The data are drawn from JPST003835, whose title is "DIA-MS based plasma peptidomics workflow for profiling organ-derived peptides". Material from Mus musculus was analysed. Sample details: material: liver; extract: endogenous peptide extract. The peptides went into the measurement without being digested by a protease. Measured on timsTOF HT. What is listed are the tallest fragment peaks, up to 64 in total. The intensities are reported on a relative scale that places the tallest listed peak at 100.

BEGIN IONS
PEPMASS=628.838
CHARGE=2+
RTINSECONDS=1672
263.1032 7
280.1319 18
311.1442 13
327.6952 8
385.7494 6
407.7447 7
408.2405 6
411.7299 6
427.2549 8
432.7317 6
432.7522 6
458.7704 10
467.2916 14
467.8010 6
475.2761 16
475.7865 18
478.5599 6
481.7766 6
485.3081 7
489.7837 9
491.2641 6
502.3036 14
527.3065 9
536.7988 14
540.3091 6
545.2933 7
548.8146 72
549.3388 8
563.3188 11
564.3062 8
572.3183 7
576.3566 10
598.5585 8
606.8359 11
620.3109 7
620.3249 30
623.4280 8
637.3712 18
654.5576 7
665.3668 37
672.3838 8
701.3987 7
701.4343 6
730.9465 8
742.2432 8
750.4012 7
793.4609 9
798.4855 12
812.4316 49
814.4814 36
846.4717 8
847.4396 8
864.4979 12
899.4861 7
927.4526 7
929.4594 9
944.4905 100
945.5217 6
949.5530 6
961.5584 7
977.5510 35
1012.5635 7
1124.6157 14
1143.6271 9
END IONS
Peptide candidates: {"[Acetyl]-AAKPKLYYFN": "99%"}
Mods: acetylation on the N-terminus | Bonds covered: 7 of 9 | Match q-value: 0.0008 | Protein: Glutathione S-transferase A4 (Gsta4, P24472) | Location: 2-11 | Species: Mus musculus | Residues whose order the peaks leave open: K5-Y7
Explained peaks: 263.1032 (y2-NH3); 280.1319 (y2); 407.7447 (b7 2+); 502.3036 (internal-PKLY); 536.7988 (y8 2+); 572.3183 (y9 2+); 620.3249 (precursor-NH3 2+); 665.3668 (internal-PKLYY); 814.4814 (b7); 847.4396 (y6); 927.4526 (y7-NH3); 944.4905 (y7); 949.5530 (a8); 977.5510 (b8); 1124.6157 (b9); 1143.6271 (y9)